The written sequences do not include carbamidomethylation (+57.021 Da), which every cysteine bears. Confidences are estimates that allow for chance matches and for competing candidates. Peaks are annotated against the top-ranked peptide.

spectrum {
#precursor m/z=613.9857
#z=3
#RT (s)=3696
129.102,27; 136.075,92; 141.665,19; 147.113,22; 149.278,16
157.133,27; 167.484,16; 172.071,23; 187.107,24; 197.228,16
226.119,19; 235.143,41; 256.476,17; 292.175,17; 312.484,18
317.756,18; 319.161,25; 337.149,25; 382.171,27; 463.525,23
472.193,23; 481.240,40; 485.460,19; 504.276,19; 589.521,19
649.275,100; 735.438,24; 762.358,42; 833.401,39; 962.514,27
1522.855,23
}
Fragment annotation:
y1: 147.113
y3: 319.161
y6: 649.275
y7: 762.358
y8: 833.401
b4: 382.171
b5: 481.240
b10++: 504.276
y1-H2O: 129.102
Top candidate: (pyro)-QVGNVTKPTVAISQDGDK
Confidence: 90%
Other candidates: nothing close
PTMs: cyclisation to pyroglutamate on the N-terminus; Molecular formula: C78H130N22O29; Calculated monoisotopic mass: 1838.9374 Da; Share of listed intensity explained: 39%; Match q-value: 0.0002; Residues whose order the peaks leave open: Q1-N4, T6-V10, S13-D15, G16-D17

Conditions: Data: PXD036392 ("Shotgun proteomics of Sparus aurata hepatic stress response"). The sample was taken from Sparus aurata. Sample conditions: material: liver; trial: overcrowding; time: 54 days. The digestion used trypsin. Measurements were performed with Q Exactive as the instrument.